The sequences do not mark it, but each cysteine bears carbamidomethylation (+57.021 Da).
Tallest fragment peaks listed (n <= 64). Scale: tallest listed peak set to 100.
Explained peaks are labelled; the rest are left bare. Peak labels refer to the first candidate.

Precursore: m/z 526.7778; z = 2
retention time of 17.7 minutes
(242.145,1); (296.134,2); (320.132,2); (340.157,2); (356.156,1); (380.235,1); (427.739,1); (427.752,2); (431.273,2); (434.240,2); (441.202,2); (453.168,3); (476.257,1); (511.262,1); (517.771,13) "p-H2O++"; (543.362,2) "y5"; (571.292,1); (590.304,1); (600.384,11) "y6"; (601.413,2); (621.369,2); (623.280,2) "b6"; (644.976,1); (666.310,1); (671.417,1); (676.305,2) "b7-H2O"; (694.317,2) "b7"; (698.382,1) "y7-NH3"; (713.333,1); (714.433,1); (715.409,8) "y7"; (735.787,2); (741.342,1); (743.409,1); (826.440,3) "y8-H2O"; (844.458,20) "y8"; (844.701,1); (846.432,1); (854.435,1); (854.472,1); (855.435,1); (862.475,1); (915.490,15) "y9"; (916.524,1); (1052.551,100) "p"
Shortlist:
1. HAEN[+0.9840]GLAIAR	secure
Monoisotopic mass: 1051.5411 Da
Explained intensity: 78%
Bonds covered: 7 of 9
Source protein: Cystathionine beta-lyase (CCNA_01491, A0A0H3C825)
Neutral mass: 1051.541 Da

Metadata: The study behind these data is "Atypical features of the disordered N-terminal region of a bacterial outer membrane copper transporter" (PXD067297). The sample analysed here came from Caulobacter vibrioides NA1000. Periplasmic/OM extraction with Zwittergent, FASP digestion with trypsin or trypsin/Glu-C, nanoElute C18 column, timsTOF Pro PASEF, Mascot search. Sample details: strain: NA1000; medium: PYE. Proteins were subjected to digestion with trypsin. MS used: timsTOF Pro.